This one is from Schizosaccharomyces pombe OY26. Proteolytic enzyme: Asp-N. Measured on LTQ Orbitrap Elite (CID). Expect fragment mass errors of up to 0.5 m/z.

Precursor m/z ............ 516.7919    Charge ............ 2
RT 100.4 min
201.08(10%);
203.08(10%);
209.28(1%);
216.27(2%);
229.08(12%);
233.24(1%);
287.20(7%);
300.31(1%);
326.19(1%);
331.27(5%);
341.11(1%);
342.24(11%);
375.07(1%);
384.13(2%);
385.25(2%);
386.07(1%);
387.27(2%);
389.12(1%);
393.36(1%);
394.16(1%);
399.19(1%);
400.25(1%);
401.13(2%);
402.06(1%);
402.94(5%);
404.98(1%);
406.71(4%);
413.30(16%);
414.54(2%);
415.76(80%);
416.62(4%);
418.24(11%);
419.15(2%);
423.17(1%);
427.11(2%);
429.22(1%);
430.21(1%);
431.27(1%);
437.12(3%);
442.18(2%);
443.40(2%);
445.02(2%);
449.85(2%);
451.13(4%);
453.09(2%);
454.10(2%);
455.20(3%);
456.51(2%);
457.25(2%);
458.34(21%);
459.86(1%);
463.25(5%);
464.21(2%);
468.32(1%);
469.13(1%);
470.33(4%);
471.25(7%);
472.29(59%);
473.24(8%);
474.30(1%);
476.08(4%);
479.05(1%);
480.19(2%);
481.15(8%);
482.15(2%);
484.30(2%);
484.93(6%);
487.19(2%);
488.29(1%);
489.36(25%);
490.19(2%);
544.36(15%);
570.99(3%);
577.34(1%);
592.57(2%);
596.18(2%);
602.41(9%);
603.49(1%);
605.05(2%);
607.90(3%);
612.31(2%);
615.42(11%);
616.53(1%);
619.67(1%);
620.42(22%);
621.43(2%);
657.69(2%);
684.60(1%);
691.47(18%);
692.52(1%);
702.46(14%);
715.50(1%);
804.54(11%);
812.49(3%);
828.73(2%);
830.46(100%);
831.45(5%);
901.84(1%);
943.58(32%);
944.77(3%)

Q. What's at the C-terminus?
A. Alanine, i.e. A.

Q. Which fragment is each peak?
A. y2 203.08; y3 331.27; y4 418.24; y5 489.36; y6 620.42; y7 691.47; y8 804.54; y8²⁺ 402.94; b2 229.08; b3 342.24; b4 413.30; b5 544.36; b6 615.42; b7 702.46; b8 830.46; b8²⁺ 415.76; b9 943.58; y5-H2O 471.25; y6-H2O 602.41; b8-H2O 812.49; a2 201.08; a4 385.25; b9²⁺ or y5-NH3 472.29; y4 isotope 419.15; y5 isotope 490.19; y6-H2O isotope 603.49; b6 isotope 616.53; y6 isotope 621.43; y7 isotope 692.52; b8 isotope 831.45; b9 isotope 944.77

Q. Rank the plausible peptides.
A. DILAMASKLA - 0.99

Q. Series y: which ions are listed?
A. y2, y3, y4, y5, y6, y7 and y8.

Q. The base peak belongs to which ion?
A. For m/z 830.46, the assignment is b8: the first 8 residues (DILAMASK), charge 1+.

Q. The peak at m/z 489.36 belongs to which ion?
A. Peak at m/z 489.36, assigned y5: the last 5 residues (ASKLA), charge 1+.